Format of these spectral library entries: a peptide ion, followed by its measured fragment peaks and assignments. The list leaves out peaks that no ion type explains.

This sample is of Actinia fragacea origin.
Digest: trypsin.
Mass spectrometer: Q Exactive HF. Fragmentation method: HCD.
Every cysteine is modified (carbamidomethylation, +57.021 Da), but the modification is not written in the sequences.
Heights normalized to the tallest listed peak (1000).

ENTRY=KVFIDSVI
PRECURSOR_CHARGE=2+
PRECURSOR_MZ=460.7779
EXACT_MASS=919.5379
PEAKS
120.081, int 526 imm(F)
132.102, int 1000 y1
200.176, int 62 a2
228.171, int 30 b2
231.171, int 52 y2
284.124, int 48 int(DSV-H2O)
298.140, int 31 int(IDS-H2O)
302.135, int 29 int(DSV)
316.150, int 20 int(IDS)
357.228, int 34 b3-H2O
375.239, int 54 b3
376.187, int 76 int(FID)
415.220, int 27 y4-H2O
463.219, int 99 int(FIDS)
488.323, int 96 b4
585.339, int 39 b5-H2O
603.345, int 165 b5
662.385, int 83 a6
672.371, int 165 b6-H2O
690.382, int 248 b6
761.455, int 76 a7
771.440, int 40 b7-H2O
789.450, int 84 b7
Confidence in the match: very high, 99%

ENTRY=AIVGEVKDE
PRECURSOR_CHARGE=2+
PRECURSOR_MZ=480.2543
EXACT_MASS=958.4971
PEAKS
102.055, int 60 imm(E)
130.049, int 34 y1-H2O
148.060, int 31 y1
157.133, int 1000 a2
185.128, int 562 b2
263.087, int 22 y2
284.195, int 32 b3
286.138, int 246 int(VGE)
323.206, int 76 b4-H2O
341.216, int 789 b4
343.196, int 33 int(VKD)
357.211, int 81 int(EVK)
385.206, int 106 int(VGEV)
388.191, int 24 y7^2+
391.180, int 331 y3
414.232, int 27 int(GEVK)
490.248, int 175 y4
601.277, int 26 y5-H2O
619.290, int 57 y5
676.310, int 352 y6
757.368, int 28 y7-H2O
775.378, int 271 y7
Confidence in the match: very high, 99%

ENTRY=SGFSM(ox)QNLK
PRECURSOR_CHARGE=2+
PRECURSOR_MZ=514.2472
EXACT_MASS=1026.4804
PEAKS
101.071, int 93 imm(Q)
104.053, int 98 imm(M)
117.066, int 56 a2
120.080, int 1000 imm(F)
129.102, int 445 y1-H2O
130.086, int 184 y1-NH3
145.060, int 84 b2
147.112, int 259 y1
260.195, int 66 y2
292.127, int 35 b3
368.684, int 39 y6^2+
374.238, int 64 y3
461.723, int 37 y8-H2O^2+
485.268, int 55 y4-NH3
502.296, int 52 y4
585.331, int 58 y5-CH4SO
649.329, int 77 y5
672.363, int 213 y6-CH4SO
736.361, int 369 y6
Confidence in the match: very high, 99%

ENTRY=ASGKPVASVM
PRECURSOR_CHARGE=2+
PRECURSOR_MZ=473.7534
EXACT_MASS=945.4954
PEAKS
104.053, int 396 imm(M)
131.081, int 90 a2
150.058, int 1000 y1
159.076, int 129 b2
240.133, int 38 int(VAS-H2O)
249.125, int 144 y2
258.144, int 52 int(VAS)
268.164, int 161 int(PVA)
273.154, int 41 int(SGK)
326.181, int 48 b4-H2O
340.688, int 42 b8-H2O^2+
344.191, int 61 b4
355.196, int 111 int(PVAS)
454.263, int 45 int(PVASV)
512.316, int 28 a6
522.300, int 46 b6-H2O
540.310, int 185 b6
603.313, int 36 y6
611.348, int 136 b7
680.368, int 364 b8-H2O
698.378, int 474 b8
769.449, int 35 a9
779.432, int 38 b9-H2O
788.426, int 26 y8
797.447, int 101 b9
Confidence in the match: very high, 99%